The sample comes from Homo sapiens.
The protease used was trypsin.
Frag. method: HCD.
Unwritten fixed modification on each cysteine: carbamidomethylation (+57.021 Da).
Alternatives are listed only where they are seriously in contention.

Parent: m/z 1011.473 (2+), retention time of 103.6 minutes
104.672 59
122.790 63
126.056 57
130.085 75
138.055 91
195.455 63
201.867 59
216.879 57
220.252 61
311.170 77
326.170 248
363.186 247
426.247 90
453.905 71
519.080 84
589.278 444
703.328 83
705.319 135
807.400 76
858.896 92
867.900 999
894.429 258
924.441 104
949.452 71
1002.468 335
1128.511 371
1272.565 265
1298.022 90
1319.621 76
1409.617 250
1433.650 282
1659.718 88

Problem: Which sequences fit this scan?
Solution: {"SSLPLDHGSPAQENPESEK": 0.99}

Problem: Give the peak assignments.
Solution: y1-NH3 (130.085), internal PLD (326.170), y3 (363.186), y5 (589.278), y6 (703.328), y13^2+ (705.319), b8 (807.400), y16-H2O^2+ (858.896), y16^2+ (867.900), b9 (894.429), y17^2+ (924.441), prec-H2O^2+ (1002.468), y10 (1128.511), y12 (1272.565), b13 (1319.621), y13 (1409.617), b14 (1433.650)

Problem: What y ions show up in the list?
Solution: y3, y5, y6, y10, y12, y13, y16 and y17.

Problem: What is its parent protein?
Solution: DENN domain-containing protein 4C (DENND4C, Q5VZ89), residues 1277 to 1295.